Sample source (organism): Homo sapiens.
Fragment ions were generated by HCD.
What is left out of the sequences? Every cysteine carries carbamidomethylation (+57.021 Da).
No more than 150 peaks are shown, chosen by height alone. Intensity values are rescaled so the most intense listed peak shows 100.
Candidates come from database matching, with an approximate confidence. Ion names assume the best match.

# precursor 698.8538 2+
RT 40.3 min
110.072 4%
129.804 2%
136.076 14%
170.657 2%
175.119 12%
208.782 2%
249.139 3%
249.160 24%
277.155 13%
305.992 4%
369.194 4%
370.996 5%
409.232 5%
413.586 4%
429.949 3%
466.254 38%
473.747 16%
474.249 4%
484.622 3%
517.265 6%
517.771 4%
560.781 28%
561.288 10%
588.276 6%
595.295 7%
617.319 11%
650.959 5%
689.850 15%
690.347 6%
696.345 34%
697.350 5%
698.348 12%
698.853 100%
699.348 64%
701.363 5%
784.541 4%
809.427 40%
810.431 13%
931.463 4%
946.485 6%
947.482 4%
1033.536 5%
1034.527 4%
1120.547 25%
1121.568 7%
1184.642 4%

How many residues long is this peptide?
It contains 12 residues.

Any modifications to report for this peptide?
No, none to report.

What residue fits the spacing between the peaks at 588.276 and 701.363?
Between the peaks lies a gap of 113.087, matching leucine or isoleucine (L/I), for which the residue mass is 113.084.

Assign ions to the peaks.
110.07 is Imm-H, 136.08 is Imm-Y, 175.12 is y1+, 249.16 is a2+, 277.16 is b2+, 409.23 is y3+, 466.25 is y4+, 473.75 is y8++, 474.25 is y8++ 13C, 517.27 is y9++, 517.77 is y9++ 13C, 560.78 is y10++, 561.29 is y10++ 13C, 588.28 is b5+, 595.30 is y5+, 617.32 is y11++, 689.85 is p-H2O++, 690.35 is p-H2O++ 13C, 696.35 is y6+, 697.35 is y6+ 13C, 698.85 is p++, 701.36 is b6+, 809.43 is y7+, 810.43 is y7+ 13C, 931.46 is b8+, 946.49 is y8+, 947.48 is y8+ 13C, 1120.55 is y10+

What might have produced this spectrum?
YLSSHLTEGPHR
Chance of being right: 0.99